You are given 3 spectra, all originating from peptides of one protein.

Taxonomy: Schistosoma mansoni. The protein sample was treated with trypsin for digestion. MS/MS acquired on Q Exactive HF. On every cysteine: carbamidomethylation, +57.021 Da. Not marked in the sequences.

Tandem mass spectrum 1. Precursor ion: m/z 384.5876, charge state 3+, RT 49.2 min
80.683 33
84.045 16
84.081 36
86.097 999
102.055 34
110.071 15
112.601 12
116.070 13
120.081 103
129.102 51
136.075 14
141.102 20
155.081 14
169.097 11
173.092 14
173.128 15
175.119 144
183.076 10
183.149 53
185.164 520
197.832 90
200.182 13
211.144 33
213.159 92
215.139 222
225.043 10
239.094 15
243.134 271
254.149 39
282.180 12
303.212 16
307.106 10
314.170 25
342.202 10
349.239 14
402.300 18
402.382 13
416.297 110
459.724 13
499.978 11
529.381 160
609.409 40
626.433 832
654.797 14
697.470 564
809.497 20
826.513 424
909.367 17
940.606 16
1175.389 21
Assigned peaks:
175.119  y1
303.212  y2
416.297  y3
529.381  y4
626.433  y5
697.470  y6
349.239  y6²⁺
826.513  y7
213.159  b2
609.409  y5-NH3
185.164  a2
141.102  internal AP-CO
169.097  internal AP
183.149  internal PL-CO
211.144  internal PL
215.139  internal LE-CO
243.134  internal LE
282.180  internal APL
314.170  internal LEA
342.202  internal VLE
84.045  imm(E-H2O)
84.081  imm(K-NH3)
86.097  imm(L/I)
102.055  imm(E)
Peptide call: LVLEAPLLKR (prob. 99%)

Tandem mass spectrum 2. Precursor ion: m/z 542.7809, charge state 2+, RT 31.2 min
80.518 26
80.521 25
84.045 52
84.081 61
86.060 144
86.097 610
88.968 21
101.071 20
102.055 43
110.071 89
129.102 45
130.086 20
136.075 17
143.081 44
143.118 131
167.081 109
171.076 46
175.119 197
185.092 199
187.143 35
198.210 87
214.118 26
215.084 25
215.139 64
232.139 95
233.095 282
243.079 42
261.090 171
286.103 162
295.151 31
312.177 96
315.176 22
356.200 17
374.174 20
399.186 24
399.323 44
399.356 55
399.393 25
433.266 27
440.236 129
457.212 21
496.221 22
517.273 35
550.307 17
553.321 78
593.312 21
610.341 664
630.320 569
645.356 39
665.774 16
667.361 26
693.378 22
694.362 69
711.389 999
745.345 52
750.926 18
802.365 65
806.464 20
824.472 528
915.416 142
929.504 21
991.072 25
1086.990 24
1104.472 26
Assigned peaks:
175.119  y1
312.177  y2
440.236  y3
553.321  y4
610.341  y5
711.389  y6
356.200  y6²⁺
824.472  y7
261.090  b2
374.174  b3
295.151  y2-NH3
593.312  y5-NH3
693.378  y6-H2O
694.362  y6-NH3
806.464  y7-H2O
243.079  b2-H2O
457.212  b4-H2O
102.055  a1
233.095  a2
187.143  internal LT-CO
215.139  internal LT
84.045  imm(E-H2O)
86.097  imm(L/I)
101.071  imm(Q)
110.071  imm(H)
Peptide call: EMLTGLQHR (prob. 99%)

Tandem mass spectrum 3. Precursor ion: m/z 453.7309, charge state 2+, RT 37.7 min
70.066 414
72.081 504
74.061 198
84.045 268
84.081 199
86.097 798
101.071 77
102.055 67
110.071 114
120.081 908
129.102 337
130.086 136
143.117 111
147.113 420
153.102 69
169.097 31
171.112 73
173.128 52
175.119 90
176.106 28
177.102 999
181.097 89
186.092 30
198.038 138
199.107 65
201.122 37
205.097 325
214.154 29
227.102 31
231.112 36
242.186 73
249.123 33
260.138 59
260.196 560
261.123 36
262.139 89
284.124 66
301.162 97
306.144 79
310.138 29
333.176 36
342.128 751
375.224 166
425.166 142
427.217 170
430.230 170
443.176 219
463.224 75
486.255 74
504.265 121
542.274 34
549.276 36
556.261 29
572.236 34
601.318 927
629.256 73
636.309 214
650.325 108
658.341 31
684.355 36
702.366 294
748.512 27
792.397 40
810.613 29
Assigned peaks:
147.113  y1
260.196  y2
375.224  y3
504.265  y4
601.318  y5
301.162  y5²⁺
702.366  y6
205.097  b2
306.144  b3
129.102  y1-H2O
130.086  y1-NH3
242.186  y2-H2O
486.255  y4-H2O
684.355  y6-H2O
629.256  b6-H2O
177.102  a2
171.112  internal TP-CO
181.097  internal TP-H2O
199.107  internal TP
227.102  internal PE
231.112  internal FT-H2O
249.123  internal FT
342.128  internal PED
443.176  internal TPED
70.066  imm(P)
74.061  imm(T)
84.045  imm(E-H2O)
84.081  imm(K-NH3)
86.097  imm(L/I)
102.055  imm(E)
120.081  imm(F)
Peptide call: GFTPEDIK (prob. 99%)

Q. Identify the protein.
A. Major egg antigen (A0A5K4F2D7).

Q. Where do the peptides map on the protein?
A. EMLTGLQHR (29-37), GFTPEDIK (154-161), LVLEAPLLKR (347-356).

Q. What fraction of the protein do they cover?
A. 27 of 364 residues covered (7%).